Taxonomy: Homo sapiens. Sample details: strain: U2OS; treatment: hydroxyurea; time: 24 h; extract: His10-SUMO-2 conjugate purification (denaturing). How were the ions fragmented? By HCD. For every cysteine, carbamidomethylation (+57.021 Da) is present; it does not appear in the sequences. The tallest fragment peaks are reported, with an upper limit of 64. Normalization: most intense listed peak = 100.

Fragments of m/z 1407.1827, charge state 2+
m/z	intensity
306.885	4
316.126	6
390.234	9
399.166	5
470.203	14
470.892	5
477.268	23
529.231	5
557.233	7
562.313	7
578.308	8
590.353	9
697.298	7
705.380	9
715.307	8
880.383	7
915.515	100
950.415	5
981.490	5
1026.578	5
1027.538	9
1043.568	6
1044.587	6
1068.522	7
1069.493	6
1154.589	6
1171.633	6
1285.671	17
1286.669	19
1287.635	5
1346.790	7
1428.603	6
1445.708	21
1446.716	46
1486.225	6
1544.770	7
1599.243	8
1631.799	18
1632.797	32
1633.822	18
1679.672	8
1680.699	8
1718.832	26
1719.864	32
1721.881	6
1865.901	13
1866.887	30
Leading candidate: SKEWTASSAFSSVCNQQPLDLSSGVK
Estimated confidence: 0.99
Mods: only the fixed ones | Matched intensity: 51% | Backbone bonds with an ion: 13 of 25 | Protein's organism: Homo sapiens
Ions assigned: 390.23 = y_4 | 477.27 = y_5 | 590.35 = y_6 | 705.38 = y_7 | 915.52 = y_9 | 1043.57 = y_10 | 1154.59 = y_11-NH3 | 1171.63 = y_11 | 1285.67 = y_12 | 1286.67 = y_12 isotope | 1445.71 = y_13 | 1544.77 = y_14 | 1631.80 = y_15 | 1632.80 = y_15 isotope | 1718.83 = y_16 | 1865.90 = y_17